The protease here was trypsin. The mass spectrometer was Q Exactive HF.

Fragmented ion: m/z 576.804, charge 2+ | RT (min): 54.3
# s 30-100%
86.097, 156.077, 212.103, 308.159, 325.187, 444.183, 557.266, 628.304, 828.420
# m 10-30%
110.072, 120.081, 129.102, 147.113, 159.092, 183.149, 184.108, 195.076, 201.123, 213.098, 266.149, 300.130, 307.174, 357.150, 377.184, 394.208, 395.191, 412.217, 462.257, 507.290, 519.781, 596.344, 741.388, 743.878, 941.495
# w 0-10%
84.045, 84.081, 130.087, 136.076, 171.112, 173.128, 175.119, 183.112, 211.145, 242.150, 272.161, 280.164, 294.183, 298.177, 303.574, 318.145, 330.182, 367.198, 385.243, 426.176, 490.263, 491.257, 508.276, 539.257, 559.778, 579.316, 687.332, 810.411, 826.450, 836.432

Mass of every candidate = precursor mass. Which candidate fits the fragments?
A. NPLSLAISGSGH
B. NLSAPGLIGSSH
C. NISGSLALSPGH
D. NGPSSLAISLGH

A

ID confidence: firm
Peaks accounted for: 156.077 is y1; 213.098 is y2; 300.130 is y3; 357.150 is y4; 444.183 is y5; 557.266 is y6; 628.304 is y7; 741.388 is y8; 828.420 is y9; 941.495 is y10; 519.781 is y11^2+; 212.103 is b2; 325.187 is b3; 412.217 is b4; 596.344 is b6; 426.176 is y5-H2O; 539.257 is y6-H2O; 810.411 is y9-H2O; 195.076 is b2-NH3; 307.174 is b3-H2O; 308.159 is b3-NH3; 394.208 is b4-H2O; 395.191 is b4-NH3; 507.290 is b5-H2O; 508.276 is b5-NH3; 579.316 is b6-NH3; 184.108 is a2; 173.128 is internal LS-CO; 183.112 is internal LS-H2O; 183.149 is internal PL-CO; 201.123 is internal LS; 211.145 is internal PL; 272.161 is internal SLA; 280.164 is internal PLS-H2O; 298.177 is internal PLS; 385.243 is internal LSLA; 86.097 is immonium L/I; 110.072 is immonium H